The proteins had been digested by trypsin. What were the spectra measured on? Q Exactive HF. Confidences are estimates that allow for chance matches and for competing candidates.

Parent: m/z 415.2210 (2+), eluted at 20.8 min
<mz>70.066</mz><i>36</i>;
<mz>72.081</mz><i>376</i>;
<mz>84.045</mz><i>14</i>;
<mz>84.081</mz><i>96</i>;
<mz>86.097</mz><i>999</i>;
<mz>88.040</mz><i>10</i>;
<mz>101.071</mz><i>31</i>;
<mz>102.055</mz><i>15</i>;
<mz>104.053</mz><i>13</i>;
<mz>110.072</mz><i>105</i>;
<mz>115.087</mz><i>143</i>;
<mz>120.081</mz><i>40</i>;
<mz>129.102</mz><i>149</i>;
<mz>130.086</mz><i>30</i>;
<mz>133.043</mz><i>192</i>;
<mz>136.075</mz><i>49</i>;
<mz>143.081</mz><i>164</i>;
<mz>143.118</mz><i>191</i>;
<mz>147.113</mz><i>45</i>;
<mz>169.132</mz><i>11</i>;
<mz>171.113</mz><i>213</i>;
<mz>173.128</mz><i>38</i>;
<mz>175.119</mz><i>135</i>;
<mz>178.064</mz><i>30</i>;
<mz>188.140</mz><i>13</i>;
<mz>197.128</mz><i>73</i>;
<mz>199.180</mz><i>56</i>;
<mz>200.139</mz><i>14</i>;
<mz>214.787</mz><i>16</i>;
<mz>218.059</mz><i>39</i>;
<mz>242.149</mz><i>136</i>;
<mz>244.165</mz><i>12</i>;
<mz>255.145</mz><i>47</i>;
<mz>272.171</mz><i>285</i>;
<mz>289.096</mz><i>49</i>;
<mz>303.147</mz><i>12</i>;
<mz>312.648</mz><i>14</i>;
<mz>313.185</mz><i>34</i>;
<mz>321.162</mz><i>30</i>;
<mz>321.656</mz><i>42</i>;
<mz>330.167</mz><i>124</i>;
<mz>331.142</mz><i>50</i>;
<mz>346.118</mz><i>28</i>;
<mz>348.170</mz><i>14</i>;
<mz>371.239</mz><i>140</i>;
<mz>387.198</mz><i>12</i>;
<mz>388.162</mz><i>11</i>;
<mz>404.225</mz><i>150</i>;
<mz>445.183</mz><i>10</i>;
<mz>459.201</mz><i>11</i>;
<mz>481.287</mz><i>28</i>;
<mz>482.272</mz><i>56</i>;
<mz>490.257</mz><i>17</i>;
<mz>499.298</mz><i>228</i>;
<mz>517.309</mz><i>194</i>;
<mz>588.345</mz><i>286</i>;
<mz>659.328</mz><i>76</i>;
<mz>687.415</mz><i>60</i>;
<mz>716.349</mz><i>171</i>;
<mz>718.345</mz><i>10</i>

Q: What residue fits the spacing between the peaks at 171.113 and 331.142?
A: The two peaks differ by 160.029; this matches cysteine (C) with carbamidomethylation, residue mass 160.031.

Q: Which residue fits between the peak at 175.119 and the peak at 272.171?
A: Peak-to-peak difference 97.052; matches proline (P), residue mass 97.053.

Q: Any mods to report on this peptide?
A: Yes. To be listed: carbamidomethylation on C3.

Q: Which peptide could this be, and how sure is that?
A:
  LGC[+57.0215]QVPR	confident

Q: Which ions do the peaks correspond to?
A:
- 70.066: P immonium
- 72.081: V immonium
- 84.045: Q-NH3 immonium
- 86.097: L/I immonium
- 101.071: Q immonium
- 133.043: C(cam) immonium
- 143.118: a2
- 169.132: int(VP-CO)
- 171.113: b2
- 175.119: y1
- 197.128: int(VP)
- 218.059: int(GC[+57.0215])
- 255.145: y2-NH3
- 272.171: y2
- 289.096: int(C[+57.0215]Q)
- 303.147: a3
- 321.656: y5-NH3++
- 330.167: y5++
- 331.142: b3
- 346.118: int(GC[+57.0215]Q)
- 371.239: y3
- 388.162: int(C[+57.0215]QV)
- 445.183: int(GC[+57.0215]QV)
- 459.201: b4
- 481.287: y4-H2O
- 482.272: y4-NH3
- 499.298: y4
- 659.328: y5
- 716.349: y6
Another precursor seems to contribute: AAVAITQR [z=2] - b2 143.081, b3 242.149, b4 313.185, y3 404.225, y4 517.309, y5 588.345, y6 687.415